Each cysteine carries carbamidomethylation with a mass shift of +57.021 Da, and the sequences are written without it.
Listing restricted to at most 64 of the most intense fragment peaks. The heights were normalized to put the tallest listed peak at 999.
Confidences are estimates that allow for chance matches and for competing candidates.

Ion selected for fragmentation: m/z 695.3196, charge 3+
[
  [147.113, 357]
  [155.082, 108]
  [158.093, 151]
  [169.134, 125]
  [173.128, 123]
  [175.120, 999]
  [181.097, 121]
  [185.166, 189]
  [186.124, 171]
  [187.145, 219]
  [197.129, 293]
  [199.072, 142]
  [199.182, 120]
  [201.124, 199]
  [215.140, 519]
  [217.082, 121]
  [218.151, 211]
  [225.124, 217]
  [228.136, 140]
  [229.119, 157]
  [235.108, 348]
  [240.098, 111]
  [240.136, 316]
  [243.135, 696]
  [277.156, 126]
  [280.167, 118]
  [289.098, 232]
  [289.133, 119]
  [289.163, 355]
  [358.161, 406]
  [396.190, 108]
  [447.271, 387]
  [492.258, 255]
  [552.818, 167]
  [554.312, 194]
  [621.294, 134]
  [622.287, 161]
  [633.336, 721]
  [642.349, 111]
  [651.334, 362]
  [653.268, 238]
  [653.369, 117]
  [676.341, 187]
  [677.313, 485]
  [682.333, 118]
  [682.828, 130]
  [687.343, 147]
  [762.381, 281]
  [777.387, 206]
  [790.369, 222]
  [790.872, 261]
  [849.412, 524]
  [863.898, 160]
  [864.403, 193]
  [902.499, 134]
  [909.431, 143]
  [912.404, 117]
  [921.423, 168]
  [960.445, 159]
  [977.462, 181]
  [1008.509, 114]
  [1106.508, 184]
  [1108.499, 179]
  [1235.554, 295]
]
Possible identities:
1. (+27.99)-TIDFSEKEEQSEGESGKR (prob. 0.85)
2. another sequence or form (prob. 0.15)
Mods: formylation on the N-terminus | Molecular formula: C85H134N24O37 | Theoretical neutral mass: 2082.9342 Da | Cleavages seen: 12 of 17 | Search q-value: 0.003 | Taxon: Kuenenia stuttgartiensis | Order not fixed by the main ion series: T1-I2, S5-E6, G13-E14, S15-K17
Interpreted peaks:
[
  [147.113, 357] (?)
  [155.082, 108] (?)
  [158.093, 151] (y1-NH3)
  [169.134, 125] (?)
  [173.128, 123] (?)
  [175.120, 999] (y1)
  [181.097, 121] (?)
  [185.166, 189] (?)
  [186.124, 171] (internal GK)
  [187.145, 219] (?)
  [197.129, 293] (?)
  [199.072, 142] (internal SE-H2O)
  [199.182, 120] (?)
  [201.124, 199] (internal ID-CO)
  [215.140, 519] (a2)
  [217.082, 121] (internal SE)
  [218.151, 211] (?)
  [225.124, 217] (b2-H2O)
  [228.136, 140] (?)
  [229.119, 157] (internal ID)
  [235.108, 348] (internal FS)
  [240.098, 111] (?)
  [240.136, 316] (?)
  [243.135, 696] (b2)
  [277.156, 126] (?)
  [280.167, 118] (?)
  [289.098, 232] (?)
  [289.133, 119] (?)
  [289.163, 355] (?)
  [358.161, 406] (b3)
  [396.190, 108] (?)
  [447.271, 387] (y4)
  [492.258, 255] (?)
  [552.818, 167] (?)
  [554.312, 194] (?)
  [621.294, 134] (?)
  [622.287, 161] (?)
  [633.336, 721] (y6)
  [642.349, 111] (?)
  [651.334, 362] (?)
  [653.268, 238] (?)
  [653.369, 117] (?)
  [676.341, 187] (?)
  [677.313, 485] (?)
  [682.333, 118] (y12++)
  [682.828, 130] (?)
  [687.343, 147] (?)
  [762.381, 281] (y7)
  [777.387, 206] (?)
  [790.369, 222] (y14++)
  [790.872, 261] (y14++ 13C)
  [849.412, 524] (b7)
  [863.898, 160] (y15++)
  [864.403, 193] (y15++ 13C)
  [902.499, 134] (?)
  [909.431, 143] (?)
  [912.404, 117] (y16-H2O++)
  [921.423, 168] (y16++)
  [960.445, 159] (b8-H2O)
  [977.462, 181] (y9)
  [1008.509, 114] (?)
  [1106.508, 184] (y10)
  [1108.499, 179] (?)
  [1235.554, 295] (b10)
]

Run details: The study covers Candidatus Kuenenia stuttgartensis and Candidatus Brocadia sapporoensis. The study characterises the surface-layer protein glycosylation of anammox bacteria, mainly Ca. Kuenenia stuttgartiensis, using a new untargeted glycoproteomics approach that bins glycan masses from high-resolution shotgun proteomics data. Enrichment culture biomass and a gel-isolated putative surface-layer protein of Ca. Brocadia sapporoensis were analysed. Bead-beating lysis, TCA precipitation, reduction/alkylation, trypsin digestion, HLB desalting, optional ZIC glycopeptide enrichment or in-gel digestion; nanoLC C18 on Q Exactive Plus, DDA top10 (MS2 17K or 140K resolution). Sample details: material: enrichment culture biomass. The digestion used trypsin. Fragmented by HCD.